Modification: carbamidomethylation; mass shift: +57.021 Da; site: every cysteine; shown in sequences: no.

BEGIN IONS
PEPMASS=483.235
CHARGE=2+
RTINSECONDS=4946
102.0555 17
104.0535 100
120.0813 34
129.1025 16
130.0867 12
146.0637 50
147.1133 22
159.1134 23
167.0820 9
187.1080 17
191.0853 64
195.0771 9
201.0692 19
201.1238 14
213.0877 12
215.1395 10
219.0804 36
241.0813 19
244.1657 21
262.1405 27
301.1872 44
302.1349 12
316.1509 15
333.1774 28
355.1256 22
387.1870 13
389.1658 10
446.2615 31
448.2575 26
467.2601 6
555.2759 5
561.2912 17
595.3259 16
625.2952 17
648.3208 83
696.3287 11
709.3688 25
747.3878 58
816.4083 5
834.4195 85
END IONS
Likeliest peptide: MSVSDLADK, probability 0.99
PTMs: none
Theoretical neutral mass: 964.4535 Da
Share of listed intensity explained: 65%
Bond coverage: 8 of 8
Protein: MICOS complex subunit MIC60 (IMMT, Q16891)
Location: 387-395
Organism: Homo sapiens
Observed mass: 964.455 Da
Order taken from the database: none
Ions assigned:
| m/z | ion |
|---|---|
| 104.0535 | Imm-M |
| 834.4195 | y8+ |
| 648.3208 | y6+ |
| 191.0853 | a2+ |
| 747.3878 | y7+ |
| 219.0804 | b2+ |
| 446.2615 | y4+ |
| 333.1774 | y3+ |
| 262.1405 | y2+ |
| 159.1134 | SV-CO internal |
| 147.1133 | y1+ |
| 201.0692 | b2-H2O+ |
| 187.1080 | SV internal |
| 561.2912 | y5+ |
| 129.1025 | y1-H2O+ |
| 316.1509 | y3-NH3+ |
| 387.1870 | SDLA internal |
| 302.1349 | VSD internal |
| 130.0867 | y1-NH3+ |
| 389.1658 | SVSD internal |
| 816.4083 | y8-H2O+ |

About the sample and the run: In terms of species, the sample is from Homo sapiens. The sample: material: cultured cells; method: SILAC triplex (light, medium, heavy), Q Exactive HCD DDA; mixed cell types: embryonic stem cells, embryonic stem cell-derived MSC, bone marrow-derived MSC; extract: nuclear protein fraction; fraction: 1. Fragmentation was carried out by HCD.